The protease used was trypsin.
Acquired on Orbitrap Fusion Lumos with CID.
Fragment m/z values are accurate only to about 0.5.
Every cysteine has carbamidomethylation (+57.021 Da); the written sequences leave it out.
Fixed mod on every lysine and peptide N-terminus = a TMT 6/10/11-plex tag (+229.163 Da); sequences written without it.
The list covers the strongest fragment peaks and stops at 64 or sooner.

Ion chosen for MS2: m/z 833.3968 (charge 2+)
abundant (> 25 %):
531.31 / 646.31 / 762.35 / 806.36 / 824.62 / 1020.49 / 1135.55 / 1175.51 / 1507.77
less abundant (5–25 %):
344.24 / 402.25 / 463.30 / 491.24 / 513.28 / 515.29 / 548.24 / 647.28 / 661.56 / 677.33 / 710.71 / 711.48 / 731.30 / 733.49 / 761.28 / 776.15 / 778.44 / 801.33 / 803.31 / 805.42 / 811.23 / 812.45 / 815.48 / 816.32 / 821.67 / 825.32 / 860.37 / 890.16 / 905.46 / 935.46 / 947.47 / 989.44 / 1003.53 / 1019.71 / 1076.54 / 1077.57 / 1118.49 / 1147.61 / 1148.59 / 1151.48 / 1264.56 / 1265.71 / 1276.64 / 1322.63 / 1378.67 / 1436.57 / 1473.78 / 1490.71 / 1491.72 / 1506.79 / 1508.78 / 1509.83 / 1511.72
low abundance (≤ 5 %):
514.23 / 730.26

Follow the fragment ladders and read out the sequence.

The neutral mass calculated from the precursor m/z 833.3968 and charge 2+ is 1664.779 Da.

Here is the y series, read from the C-terminus and starting from water plus a proton (19.018):
y? 402.25: +383.23 = a gap (residues unknown)
y? 531.31: +129.06 = E
y? 646.31: +115.00 = D
y? 761.28: +114.97 = D
y? 860.37: +99.09 = V
y? 989.44: +129.07 = E
y? 1118.49: +129.05 = E
y? 1175.51: +57.02 = G
y? 1322.63: +147.12 = F
Gap from the last y ion to MH+: 343.16 = N with the terminal +229.16

b series | from N-terminus | start H+ (1.007):
b1 344.24: +343.23 = N with the terminal +229.16
b2 491.24: +147.00 = F
b3 548.24: +57.00 = G
b4 677.33: +129.09 = E
b5 806.36: +129.03 = E
b6 905.46: +99.10 = V
b7 1020.49: +115.03 = D
b8 1135.55: +115.06 = D
b9 1264.56: +129.01 = E
b10 1378.67: +114.11 = N
b11 1491.72: +113.05 = L/I
Gap between the last b ion and the whole peptide (MH+, less water): 156.06 = R

The spectrum is assigned to NFGEEVDDENLR, calculated mass 1664.784 Da. Caveat: nothing in these steps tells L from I.

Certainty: 0.99
Interpreted peaks:
y3	402.25
y4	531.31
y5	646.31
y6	761.28
y7	860.37
y8	989.44
y9	1118.49
y10	1175.51
y11	1322.63
b1	344.24
b2	491.24
b3	548.24
b4	677.33
b5	806.36
b6	905.46
b7	1020.49
b8	1135.55
b9	1264.56
b10	1378.67
b11	1491.72
y4-H2O	513.28
b7-NH3	1003.53
b11-H2O	1473.78
a2	463.30
a5	778.44
precursor-H2O²⁺	824.62
y5 M+1	647.28
b9 M+1	1265.71